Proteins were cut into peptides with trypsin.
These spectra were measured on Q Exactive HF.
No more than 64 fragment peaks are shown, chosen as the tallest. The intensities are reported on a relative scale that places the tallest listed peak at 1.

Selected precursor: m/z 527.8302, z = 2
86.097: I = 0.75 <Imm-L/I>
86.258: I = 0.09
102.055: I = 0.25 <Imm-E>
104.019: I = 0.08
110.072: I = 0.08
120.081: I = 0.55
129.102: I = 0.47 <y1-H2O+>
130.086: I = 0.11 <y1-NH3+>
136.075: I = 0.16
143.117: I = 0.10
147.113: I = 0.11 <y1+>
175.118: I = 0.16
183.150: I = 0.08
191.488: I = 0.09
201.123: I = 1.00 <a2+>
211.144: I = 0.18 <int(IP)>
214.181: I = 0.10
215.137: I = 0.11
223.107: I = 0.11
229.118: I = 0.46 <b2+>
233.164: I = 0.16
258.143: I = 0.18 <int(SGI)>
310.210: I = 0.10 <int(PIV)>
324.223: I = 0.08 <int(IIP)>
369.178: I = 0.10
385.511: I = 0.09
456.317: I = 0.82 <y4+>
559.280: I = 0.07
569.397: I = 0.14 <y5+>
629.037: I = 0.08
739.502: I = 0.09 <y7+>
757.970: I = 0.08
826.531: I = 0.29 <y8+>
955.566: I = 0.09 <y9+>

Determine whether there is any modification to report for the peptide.
No.

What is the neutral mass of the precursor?
1053.646 Da. Working: subtract the proton mass 1.00728 from the m/z, then multiply by 2.

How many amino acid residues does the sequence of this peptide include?
Residues: 10.

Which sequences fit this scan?
VESGIIPIVK
Reliability: confident, 99%

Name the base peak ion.
m/z 201.123 is identified as a2+, representing the first 2 residues (VE), charge 1+, minus CO.